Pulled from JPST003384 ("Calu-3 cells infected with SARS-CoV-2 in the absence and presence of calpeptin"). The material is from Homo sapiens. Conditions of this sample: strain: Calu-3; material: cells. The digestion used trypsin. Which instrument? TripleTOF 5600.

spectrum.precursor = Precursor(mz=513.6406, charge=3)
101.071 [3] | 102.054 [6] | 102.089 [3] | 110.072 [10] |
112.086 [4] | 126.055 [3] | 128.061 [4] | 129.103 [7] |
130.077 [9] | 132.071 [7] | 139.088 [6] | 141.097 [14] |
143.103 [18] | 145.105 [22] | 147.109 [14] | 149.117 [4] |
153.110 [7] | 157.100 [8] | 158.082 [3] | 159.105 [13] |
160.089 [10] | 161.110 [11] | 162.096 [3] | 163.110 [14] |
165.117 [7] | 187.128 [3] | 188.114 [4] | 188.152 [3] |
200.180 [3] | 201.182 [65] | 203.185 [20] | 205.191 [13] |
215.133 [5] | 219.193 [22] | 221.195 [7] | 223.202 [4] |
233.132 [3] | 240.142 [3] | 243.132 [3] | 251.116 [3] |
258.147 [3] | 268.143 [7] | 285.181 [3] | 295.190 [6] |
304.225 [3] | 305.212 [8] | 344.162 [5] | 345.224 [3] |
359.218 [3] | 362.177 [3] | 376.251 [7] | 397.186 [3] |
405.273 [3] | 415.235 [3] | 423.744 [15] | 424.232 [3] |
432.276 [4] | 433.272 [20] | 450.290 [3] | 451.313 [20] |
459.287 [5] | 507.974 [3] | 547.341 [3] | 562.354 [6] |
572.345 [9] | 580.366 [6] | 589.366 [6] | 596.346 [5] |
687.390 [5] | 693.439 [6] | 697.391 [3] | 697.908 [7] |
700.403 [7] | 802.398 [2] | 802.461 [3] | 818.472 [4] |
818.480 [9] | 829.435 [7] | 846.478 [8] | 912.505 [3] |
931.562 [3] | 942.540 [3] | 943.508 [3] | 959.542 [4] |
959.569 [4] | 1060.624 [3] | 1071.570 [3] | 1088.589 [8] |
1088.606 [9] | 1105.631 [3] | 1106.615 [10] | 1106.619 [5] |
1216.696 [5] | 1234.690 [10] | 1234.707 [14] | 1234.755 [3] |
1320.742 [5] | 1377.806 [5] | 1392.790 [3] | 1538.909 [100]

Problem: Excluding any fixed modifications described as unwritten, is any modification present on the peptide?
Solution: Yes (an iTRAQ 8-plex tag on the N-terminus and an iTRAQ 8-plex tag on K7).

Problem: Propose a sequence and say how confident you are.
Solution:
- [iTRAQ8plex]-QRQELEK[iTRAQ8plex], probability 0.98

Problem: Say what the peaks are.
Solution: 101.071 [Q immonium]; 102.054 [E immonium]; 112.086 [R-NH3 immonium]; 295.190 [b2++]; 305.212 [tag ion]; 359.218 [b3++]; 405.273 [a1]; 415.235 [b4-NH3++]; 423.744 [b4++]; 433.272 [b1]; 451.313 [y1]; 507.974 [p-NH3+++]; 562.354 [y2-H2O]; 572.345 [b2-NH3]; 580.366 [y2]; 589.366 [b2]; 693.439 [y3]; 700.403 [b3-NH3]; 818.480 [a4]; 829.435 [b4-NH3]; 846.478 [b4]; 931.562 [a5]; 942.540 [b5-NH3]; 959.569 [b5]; 1071.570 [b6-NH3]; 1088.606 [b6]; 1538.909 [p]

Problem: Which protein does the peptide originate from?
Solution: Myosin-9 (MYH9, P35579), residues 1042 to 1048.